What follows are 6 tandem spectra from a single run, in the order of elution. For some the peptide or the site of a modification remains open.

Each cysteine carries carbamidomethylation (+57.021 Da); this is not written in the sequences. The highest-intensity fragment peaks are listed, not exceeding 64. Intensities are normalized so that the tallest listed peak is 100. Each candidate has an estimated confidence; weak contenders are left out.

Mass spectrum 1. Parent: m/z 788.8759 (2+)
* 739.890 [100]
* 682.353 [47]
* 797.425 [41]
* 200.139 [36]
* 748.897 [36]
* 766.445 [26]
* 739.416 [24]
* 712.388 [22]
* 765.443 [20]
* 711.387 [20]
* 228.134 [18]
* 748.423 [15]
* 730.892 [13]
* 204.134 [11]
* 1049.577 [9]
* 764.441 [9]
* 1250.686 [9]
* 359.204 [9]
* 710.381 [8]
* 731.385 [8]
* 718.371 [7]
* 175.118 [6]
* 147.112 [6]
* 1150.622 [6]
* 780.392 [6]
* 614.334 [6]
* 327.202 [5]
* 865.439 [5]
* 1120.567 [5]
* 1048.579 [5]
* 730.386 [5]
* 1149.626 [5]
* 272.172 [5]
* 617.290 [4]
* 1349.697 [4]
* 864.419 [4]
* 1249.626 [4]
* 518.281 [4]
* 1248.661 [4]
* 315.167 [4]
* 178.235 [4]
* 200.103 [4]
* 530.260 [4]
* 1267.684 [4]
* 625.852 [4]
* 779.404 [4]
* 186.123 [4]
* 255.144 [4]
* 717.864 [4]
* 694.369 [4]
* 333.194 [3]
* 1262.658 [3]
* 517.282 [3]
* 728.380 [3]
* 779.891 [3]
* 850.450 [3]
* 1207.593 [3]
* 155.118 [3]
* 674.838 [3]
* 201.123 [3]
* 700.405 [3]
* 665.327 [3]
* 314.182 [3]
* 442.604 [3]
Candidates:
- AQTTARVS(ph)PPESPR, probability 0.90
Modifications: phosphorylation on S8; Monoisotopic mass: 1575.7406 Da; Mass error: -2.1 ppm; Intensity explained: 34%; Bond coverage: 5 of 13
Peak labels:
* 739.890 [100] precursor-H3PO4^2
* 682.353 [47] y6
* 797.425 [41] b8-H3PO4
* 200.139 [36] n/a
* 748.897 [36] n/a
* 766.445 [26] n/a
* 739.416 [24] n/a
* 712.388 [22] n/a
* 765.443 [20] n/a
* 711.387 [20] n/a
* 228.134 [18] n/a
* 748.423 [15] n/a
* 730.892 [13] n/a
* 204.134 [11] n/a
* 1049.577 [9] n/a
* 764.441 [9] n/a
* 1250.686 [9] n/a
* 359.204 [9] y3
* 710.381 [8] n/a
* 731.385 [8] n/a
* 718.371 [7] n/a
* 175.118 [6] y1
* 147.112 [6] n/a
* 1150.622 [6] n/a
* 780.392 [6] n/a
* 614.334 [6] n/a
* 327.202 [5] n/a
* 865.439 [5] n/a
* 1120.567 [5] b11-H3PO4
* 1048.579 [5] n/a
* 730.386 [5] n/a
* 1149.626 [5] n/a
* 272.172 [5] y2
* 617.290 [4] n/a
* 1349.697 [4] n/a
* 864.419 [4] n/a
* 1249.626 [4] n/a
* 518.281 [4] n/a
* 1248.661 [4] n/a
* 315.167 [4] n/a
* 178.235 [4] n/a
* 200.103 [4] b2
* 530.260 [4] n/a
* 1267.684 [4] n/a
* 625.852 [4] n/a
* 779.404 [4] n/a
* 186.123 [4] n/a
* 255.144 [4] y2-NH3
* 717.864 [4] n/a
* 694.369 [4] n/a
* 333.194 [3] n/a
* 1262.658 [3] n/a
* 517.282 [3] n/a
* 728.380 [3] n/a
* 779.891 [3] n/a
* 850.450 [3] y8-H3PO4
* 1207.593 [3] n/a
* 155.118 [3] n/a
* 674.838 [3] n/a
* 201.123 [3] n/a
* 700.405 [3] n/a
* 665.327 [3] y6-NH3
* 314.182 [3] n/a
* 442.604 [3] n/a

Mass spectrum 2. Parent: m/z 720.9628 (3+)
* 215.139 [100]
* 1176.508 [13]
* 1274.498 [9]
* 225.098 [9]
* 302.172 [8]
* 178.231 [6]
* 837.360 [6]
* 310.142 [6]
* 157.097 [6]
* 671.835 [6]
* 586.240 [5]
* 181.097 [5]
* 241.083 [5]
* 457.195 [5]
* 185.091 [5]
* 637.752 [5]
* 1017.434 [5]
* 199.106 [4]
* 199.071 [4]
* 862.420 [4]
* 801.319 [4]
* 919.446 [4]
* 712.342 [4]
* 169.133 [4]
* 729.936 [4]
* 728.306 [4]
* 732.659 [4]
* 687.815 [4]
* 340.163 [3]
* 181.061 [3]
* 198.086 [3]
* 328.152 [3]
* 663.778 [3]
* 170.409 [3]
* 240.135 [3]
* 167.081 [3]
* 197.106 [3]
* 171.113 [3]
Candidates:
- AAQS(ph)PQQHSSGDPTEEESPV, probability 0.65
- AAQSPQQHSS(ph)GDPTEEESPV, probability 0.15
- AAQSPQQHS(ph)SGDPTEEESPV, probability 0.10
Localization is not certain.
Protein: Monocarboxylate transporter 1 (Slc16a1, P53986); Taxon: Mus musculus
Peak labels under the best match:
* 215.139 [100] y2
* 1176.508 [13] b12-H3PO4
* 1274.498 [9] b12
* 225.098 [9] int. HS
* 302.172 [8] y3
* 178.231 [6] n/a
* 837.360 [6] n/a
* 310.142 [6] int. PTE-H2O
* 157.097 [6] int. SP-CO
* 671.835 [6] n/a
* 586.240 [5] int. PTEEE
* 181.097 [5] n/a
* 241.083 [5] n/a
* 457.195 [5] int. PTEE
* 185.091 [5] int. SP
* 637.752 [5] b12^2
* 1017.434 [5] n/a
* 199.106 [4] n/a
* 199.071 [4] n/a
* 862.420 [4] n/a
* 801.319 [4] b15^2
* 919.446 [4] n/a
* 712.342 [4] n/a
* 169.133 [4] n/a
* 729.936 [4] n/a
* 728.306 [4] n/a
* 732.659 [4] n/a
* 687.815 [4] b14-H3PO4^2
* 340.163 [3] b4-H3PO4
* 181.061 [3] n/a
* 198.086 [3] n/a
* 328.152 [3] int. PTE
* 663.778 [3] n/a
* 170.409 [3] n/a
* 240.135 [3] n/a
* 167.081 [3] int. SP-H2O
* 197.106 [3] int. HS-CO
* 171.113 [3] n/a

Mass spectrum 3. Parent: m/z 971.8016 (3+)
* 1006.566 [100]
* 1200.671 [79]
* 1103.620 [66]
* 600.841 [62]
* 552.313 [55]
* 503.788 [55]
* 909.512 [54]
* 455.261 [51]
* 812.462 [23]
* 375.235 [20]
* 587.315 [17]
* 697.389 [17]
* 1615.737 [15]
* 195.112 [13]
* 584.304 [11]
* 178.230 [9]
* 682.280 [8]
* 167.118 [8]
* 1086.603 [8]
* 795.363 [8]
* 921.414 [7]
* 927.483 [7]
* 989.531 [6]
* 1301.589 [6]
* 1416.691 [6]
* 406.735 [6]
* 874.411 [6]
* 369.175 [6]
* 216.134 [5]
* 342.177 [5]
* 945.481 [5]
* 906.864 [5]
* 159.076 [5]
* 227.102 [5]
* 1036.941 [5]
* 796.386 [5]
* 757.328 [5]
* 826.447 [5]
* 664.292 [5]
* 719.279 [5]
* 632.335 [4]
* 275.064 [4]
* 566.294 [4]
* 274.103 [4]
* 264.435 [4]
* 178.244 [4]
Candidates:
- SKGS(ph)LEITESQSADAEPPPPPKPDLSR, probability 0.90
- S(ph)KGSLEITESQSADAEPPPPPKPDLSR, probability 0.10
Localization is not certain.
Modifications: phosphorylation on S4; Monoisotopic mass: 2912.3805 Da; Mass error: +0.9 ppm; Intensity explained: 89%; Bond coverage: 12 of 26; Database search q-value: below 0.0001; Protein: Palmitoyltransferase ZDHHC5 (Zdhhc5, Q8VDZ4); Taxon: Mus musculus
Peak labels under the best match:
* 1006.566 [100] y9
* 1200.671 [79] y11
* 1103.620 [66] y10
* 600.841 [62] y11^2
* 552.313 [55] y10^2
* 503.788 [55] y9^2
* 909.512 [54] y8
* 455.261 [51] y8^2
* 812.462 [23] y7
* 375.235 [20] y3
* 587.315 [17] y5
* 697.389 [17] b7-H3PO4
* 1615.737 [15] b16-H3PO4
* 195.112 [13] int. PP
* 584.304 [11] b6-H3PO4
* 178.230 [9] n/a
* 682.280 [8] b6
* 167.118 [8] int. PP-CO
* 1086.603 [8] y10-NH3
* 795.363 [8] b7
* 921.414 [7] n/a
* 927.483 [7] b9-H3PO4
* 989.531 [6] n/a
* 1301.589 [6] n/a
* 1416.691 [6] n/a
* 406.735 [6] y7^2
* 874.411 [6] n/a
* 369.175 [6] n/a
* 216.134 [5] b2
* 342.177 [5] b4-H3PO4
* 945.481 [5] n/a
* 906.864 [5] n/a
* 159.076 [5] int. SA
* 227.102 [5] int. EP
* 1036.941 [5] n/a
* 796.386 [5] n/a
* 757.328 [5] b14^2
* 826.447 [5] n/a
* 664.292 [5] b12^2
* 719.279 [5] n/a
* 632.335 [4] int. PPPKPD
* 275.064 [4] n/a
* 566.294 [4] n/a
* 274.103 [4] int. SAD
* 264.435 [4] n/a
* 178.244 [4] n/a

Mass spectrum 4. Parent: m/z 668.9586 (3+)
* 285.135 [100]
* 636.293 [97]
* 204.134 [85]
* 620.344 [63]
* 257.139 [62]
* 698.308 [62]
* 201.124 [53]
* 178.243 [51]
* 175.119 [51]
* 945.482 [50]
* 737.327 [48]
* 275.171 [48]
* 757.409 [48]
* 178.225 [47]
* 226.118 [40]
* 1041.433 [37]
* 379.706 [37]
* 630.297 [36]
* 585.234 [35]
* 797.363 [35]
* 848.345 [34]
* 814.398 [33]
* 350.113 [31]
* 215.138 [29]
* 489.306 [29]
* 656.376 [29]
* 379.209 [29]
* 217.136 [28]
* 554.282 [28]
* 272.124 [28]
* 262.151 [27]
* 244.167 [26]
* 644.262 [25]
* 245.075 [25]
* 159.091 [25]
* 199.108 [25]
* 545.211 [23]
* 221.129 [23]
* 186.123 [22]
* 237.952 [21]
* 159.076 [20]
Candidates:
- HFGS(ph)SSETFSTHMTLAGK, probability 0.30
- HFGSS(ph)SETFSTHMTLAGK, probability 0.20
- HFGSSS(ph)ETFSTHMTLAGK, probability 0.20
- HFGSSSET(ph)FSTHMTLAGK, probability 0.15
Localization is not certain.
Protein: DmX-like protein 1 (Dmxl1, Q6PNC0); Taxon: Mus musculus
Peak labels under the best match:
* 285.135 [100] b2
* 636.293 [97] precursor-H3PO4^3
* 204.134 [85] y2
* 620.344 [63] y6
* 257.139 [62] a2
* 698.308 [62] n/a
* 201.124 [53] n/a
* 178.243 [51] n/a
* 175.119 [51] n/a
* 945.482 [50] y9
* 737.327 [48] n/a
* 275.171 [48] y3
* 757.409 [48] y7
* 178.225 [47] n/a
* 226.118 [40] n/a
* 1041.433 [37] n/a
* 379.706 [37] n/a
* 630.297 [36] n/a
* 585.234 [35] b6-H3PO4
* 797.363 [35] n/a
* 848.345 [34] n/a
* 814.398 [33] n/a
* 350.113 [31] n/a
* 215.138 [29] int. TL
* 489.306 [29] y5
* 656.376 [29] n/a
* 379.209 [29] y7^2
* 217.136 [28] n/a
* 554.282 [28] n/a
* 272.124 [28] n/a
* 262.151 [27] n/a
* 244.167 [26] n/a
* 644.262 [25] b12-H3PO4^2
* 245.075 [25] n/a
* 159.091 [25] n/a
* 199.108 [25] n/a
* 545.211 [23] n/a
* 221.129 [23] n/a
* 186.123 [22] y2-H2O
* 237.952 [21] n/a
* 159.076 [20] n/a

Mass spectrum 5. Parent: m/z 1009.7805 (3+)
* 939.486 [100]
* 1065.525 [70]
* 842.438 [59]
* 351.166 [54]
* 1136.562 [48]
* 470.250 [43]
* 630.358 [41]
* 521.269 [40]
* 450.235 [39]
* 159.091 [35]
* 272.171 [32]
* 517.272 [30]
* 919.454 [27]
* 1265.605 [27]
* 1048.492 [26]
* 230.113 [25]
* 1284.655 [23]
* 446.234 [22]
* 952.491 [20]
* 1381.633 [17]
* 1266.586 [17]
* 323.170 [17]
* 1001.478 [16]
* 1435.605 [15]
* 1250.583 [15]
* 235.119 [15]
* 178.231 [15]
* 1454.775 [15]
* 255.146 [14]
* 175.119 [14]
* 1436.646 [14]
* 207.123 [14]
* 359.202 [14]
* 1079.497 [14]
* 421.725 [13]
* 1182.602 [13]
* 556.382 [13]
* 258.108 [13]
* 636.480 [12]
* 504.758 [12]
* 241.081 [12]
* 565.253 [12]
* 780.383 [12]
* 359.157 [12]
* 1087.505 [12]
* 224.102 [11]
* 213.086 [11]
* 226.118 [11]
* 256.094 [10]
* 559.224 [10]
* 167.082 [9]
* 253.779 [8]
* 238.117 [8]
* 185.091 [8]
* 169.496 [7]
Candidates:
- GSWPHPTGLDGGSGETQEAGS(ph)PPDLASSPR, probability 0.99
Modifications: phosphorylation on S21; Monoisotopic mass: 3026.3043 Da; Mass error: +5.1 ppm; Intensity explained: 63%; Bond coverage: 11 of 29; Protein: Transmembrane protein 200C (Tmem200c, J3QK46); Taxon: Mus musculus
Peak labels:
* 939.486 [100] y9
* 1065.525 [70] y11-H3PO4
* 842.438 [59] y8
* 351.166 [54] n/a
* 1136.562 [48] y12-H3PO4
* 470.250 [43] y9^2
* 630.358 [41] y6
* 521.269 [40] n/a
* 450.235 [39] n/a
* 159.091 [35] imm(W)
* 272.171 [32] y2
* 517.272 [30] y5
* 919.454 [27] n/a
* 1265.605 [27] y13-H3PO4
* 1048.492 [26] b10
* 230.113 [25] int. TQ
* 1284.655 [23] n/a
* 446.234 [22] y4
* 952.491 [20] n/a
* 1381.633 [17] n/a
* 1266.586 [17] n/a
* 323.170 [17] n/a
* 1001.478 [16] n/a
* 1435.605 [15] b15
* 1250.583 [15] n/a
* 235.119 [15] int. PH
* 178.231 [15] n/a
* 1454.775 [15] n/a
* 255.146 [14] y2-NH3
* 175.119 [14] y1
* 1436.646 [14] y29-H3PO4^2
* 207.123 [14] int. PH-CO
* 359.202 [14] y3
* 1079.497 [14] n/a
* 421.725 [13] y8^2
* 1182.602 [13] n/a
* 556.382 [13] n/a
* 258.108 [13] int. QE
* 636.480 [12] n/a
* 504.758 [12] y10-H3PO4^2
* 241.081 [12] n/a
* 565.253 [12] b5
* 780.383 [12] n/a
* 359.157 [12] int. ETQ
* 1087.505 [12] b11-H2O
* 224.102 [11] n/a
* 213.086 [11] int. PD
* 226.118 [11] n/a
* 256.094 [10] n/a
* 559.224 [10] n/a
* 167.082 [9] int. SP-H2O
* 253.779 [8] n/a
* 238.117 [8] n/a
* 185.091 [8] int. SP
* 169.496 [7] n/a

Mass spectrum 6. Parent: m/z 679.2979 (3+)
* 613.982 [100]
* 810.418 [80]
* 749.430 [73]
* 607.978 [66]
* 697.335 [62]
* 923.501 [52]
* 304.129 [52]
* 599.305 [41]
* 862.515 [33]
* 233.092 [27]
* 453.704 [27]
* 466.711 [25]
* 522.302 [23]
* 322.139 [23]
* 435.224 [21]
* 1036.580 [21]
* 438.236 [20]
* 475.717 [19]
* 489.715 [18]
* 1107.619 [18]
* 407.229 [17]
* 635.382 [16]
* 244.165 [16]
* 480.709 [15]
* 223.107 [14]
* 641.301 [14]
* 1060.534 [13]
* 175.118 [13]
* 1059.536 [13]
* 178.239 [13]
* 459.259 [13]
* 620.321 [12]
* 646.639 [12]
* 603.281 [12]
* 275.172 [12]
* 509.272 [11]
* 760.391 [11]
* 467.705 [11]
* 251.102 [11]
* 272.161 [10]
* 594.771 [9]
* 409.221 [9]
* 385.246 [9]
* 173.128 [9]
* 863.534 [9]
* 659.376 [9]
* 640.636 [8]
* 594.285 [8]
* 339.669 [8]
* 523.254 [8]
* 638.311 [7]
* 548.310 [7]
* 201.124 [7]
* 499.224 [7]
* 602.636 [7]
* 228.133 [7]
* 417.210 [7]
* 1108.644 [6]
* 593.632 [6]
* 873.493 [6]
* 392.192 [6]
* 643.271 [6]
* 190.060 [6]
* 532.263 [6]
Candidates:
- RDQATS(ph)MS(ph)HINLLFSR, probability 0.50
- RDQAT(ph)SMS(ph)HINLLFSR, probability 0.40
Localization is not certain.
Protein: Family with sequence similarity 171, member A1 (Fam171a1, A2ATK9); Taxon: Mus musculus
Peak labels under the best match:
* 613.982 [100] n/a
* 810.418 [80] n/a
* 749.430 [73] y6
* 607.978 [66] n/a
* 697.335 [62] n/a
* 923.501 [52] n/a
* 304.129 [52] n/a
* 599.305 [41] n/a
* 862.515 [33] y7
* 233.092 [27] n/a
* 453.704 [27] n/a
* 466.711 [25] n/a
* 522.302 [23] y4
* 322.139 [23] n/a
* 435.224 [21] n/a
* 1036.580 [21] n/a
* 438.236 [20] n/a
* 475.717 [19] n/a
* 489.715 [18] n/a
* 1107.619 [18] n/a
* 407.229 [17] n/a
* 635.382 [16] y5
* 244.165 [16] n/a
* 480.709 [15] n/a
* 223.107 [14] n/a
* 641.301 [14] b6-H3PO4
* 1060.534 [13] n/a
* 175.118 [13] y1
* 1059.536 [13] n/a
* 178.239 [13] n/a
* 459.259 [13] n/a
* 620.321 [12] n/a
* 646.639 [12] precursor-H3PO4^3
* 603.281 [12] n/a
* 275.172 [12] n/a
* 509.272 [11] n/a
* 760.391 [11] n/a
* 467.705 [11] n/a
* 251.102 [11] n/a
* 272.161 [10] n/a
* 594.771 [9] n/a
* 409.221 [9] y3
* 385.246 [9] n/a
* 173.128 [9] n/a
* 863.534 [9] n/a
* 659.376 [9] n/a
* 640.636 [8] n/a
* 594.285 [8] n/a
* 339.669 [8] n/a
* 523.254 [8] n/a
* 638.311 [7] n/a
* 548.310 [7] n/a
* 201.124 [7] n/a
* 499.224 [7] n/a
* 602.636 [7] n/a
* 228.133 [7] n/a
* 417.210 [7] n/a
* 1108.644 [6] n/a
* 593.632 [6] n/a
* 873.493 [6] n/a
* 392.192 [6] y3-NH3
* 643.271 [6] n/a
* 190.060 [6] n/a
* 532.263 [6] n/a

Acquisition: Material from Mus musculus was analysed. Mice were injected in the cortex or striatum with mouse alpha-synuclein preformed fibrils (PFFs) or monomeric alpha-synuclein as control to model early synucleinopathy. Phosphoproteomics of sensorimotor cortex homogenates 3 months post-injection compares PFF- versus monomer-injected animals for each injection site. Sample conditions: strain: C57; material: sensorimotor cortex homogenate; treatment: alpha-synuclein preformed fibrils; time: 3 months post-injection; extract: phosphopeptide enrichment (PolyMAC). Enzyme: trypsin. Fragmentation: HCD; instrument: Orbitrap Fusion Lumos.